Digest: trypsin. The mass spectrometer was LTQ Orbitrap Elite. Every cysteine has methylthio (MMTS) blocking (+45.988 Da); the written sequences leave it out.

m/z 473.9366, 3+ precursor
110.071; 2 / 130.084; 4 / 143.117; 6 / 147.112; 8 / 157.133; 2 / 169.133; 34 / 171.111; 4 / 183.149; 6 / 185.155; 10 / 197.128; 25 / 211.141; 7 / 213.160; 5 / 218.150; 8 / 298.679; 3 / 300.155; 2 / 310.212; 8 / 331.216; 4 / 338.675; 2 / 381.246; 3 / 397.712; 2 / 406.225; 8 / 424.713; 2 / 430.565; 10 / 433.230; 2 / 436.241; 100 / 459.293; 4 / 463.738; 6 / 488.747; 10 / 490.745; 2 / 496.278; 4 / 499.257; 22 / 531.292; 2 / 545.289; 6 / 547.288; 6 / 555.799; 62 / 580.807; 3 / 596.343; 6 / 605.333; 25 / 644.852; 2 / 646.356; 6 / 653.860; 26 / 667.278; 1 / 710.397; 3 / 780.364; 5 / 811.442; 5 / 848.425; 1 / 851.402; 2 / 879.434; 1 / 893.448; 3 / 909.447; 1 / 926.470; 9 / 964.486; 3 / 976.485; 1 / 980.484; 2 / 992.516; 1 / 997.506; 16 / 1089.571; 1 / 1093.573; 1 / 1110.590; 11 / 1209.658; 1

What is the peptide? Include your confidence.
IPVLADTNHQIAK
Reliability: firm, 99%

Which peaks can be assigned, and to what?
H immonium	110.071
y1-NH3+	130.084
y1+	147.112
int(PV-CO)	169.133
a2+	183.149
int(PV)	197.128
b2+	211.141
int(VL)	213.160
y2+	218.150
y5++	298.679
int(LAD)	300.155
b3+	310.212
y7-NH3++	397.712
y7++	406.225
y12+++	436.241
y4+	459.293
y8++	463.738
y9-NH3++	490.745
int(PVLAD)	496.278
y9++	499.257
b10++	545.289
y10-NH3++	547.288
y10++	555.799
y11++	605.333
y12-H2O++	644.852
y12++	653.860
prec++	710.397
y7+	811.442
y8-NH3+	909.447
y8+	926.470
y9-NH3+	980.484
y9+	997.506
b10+	1089.571
y10-NH3+	1093.573
y10+	1110.590
y11+	1209.658